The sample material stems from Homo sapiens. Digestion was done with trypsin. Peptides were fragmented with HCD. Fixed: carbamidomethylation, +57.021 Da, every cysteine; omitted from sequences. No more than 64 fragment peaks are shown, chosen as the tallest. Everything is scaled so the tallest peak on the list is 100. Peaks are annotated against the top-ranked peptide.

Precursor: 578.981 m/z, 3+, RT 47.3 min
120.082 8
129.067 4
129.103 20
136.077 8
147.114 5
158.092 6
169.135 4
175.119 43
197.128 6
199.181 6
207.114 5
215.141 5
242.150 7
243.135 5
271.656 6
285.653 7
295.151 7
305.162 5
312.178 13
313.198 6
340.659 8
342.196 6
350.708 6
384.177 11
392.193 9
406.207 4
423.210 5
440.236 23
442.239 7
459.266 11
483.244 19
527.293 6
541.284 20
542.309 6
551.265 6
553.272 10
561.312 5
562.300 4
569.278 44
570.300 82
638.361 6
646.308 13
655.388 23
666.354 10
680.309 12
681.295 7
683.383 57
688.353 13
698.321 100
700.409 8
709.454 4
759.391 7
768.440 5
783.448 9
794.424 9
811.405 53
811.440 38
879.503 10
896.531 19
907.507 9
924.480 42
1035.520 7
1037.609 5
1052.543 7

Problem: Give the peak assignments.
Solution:
129.10	a1+
158.09	y1-NH3+
175.12	y1+
215.14	internal-LE-CO
242.15	internal-QL
243.14	internal-LE
285.65	b4++
295.15	y2-NH3+
312.18	y2+
313.20	b2+
340.66	y5-H2O++
342.20	b5++
406.21	y6++
423.21	y3-NH3+
440.24	y3+
442.24	b3+
527.29	internal-REQL
551.27	y4-H2O+
553.27	b4-NH3+
569.28	y4+
570.30	b4+
655.39	a5+
666.35	b5-NH3+
680.31	y5-H2O+
681.30	y5-NH3+
683.38	b5+
698.32	y5+
783.45	a6+
811.41	y6+
811.44	b6+
907.51	b7-NH3+
924.48	y7+
1035.52	y8-NH3+
1037.61	b8+
1052.54	y8+

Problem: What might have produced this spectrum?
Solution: [Carbamyl]-LREQLQLLEEQHR (confidence 99%)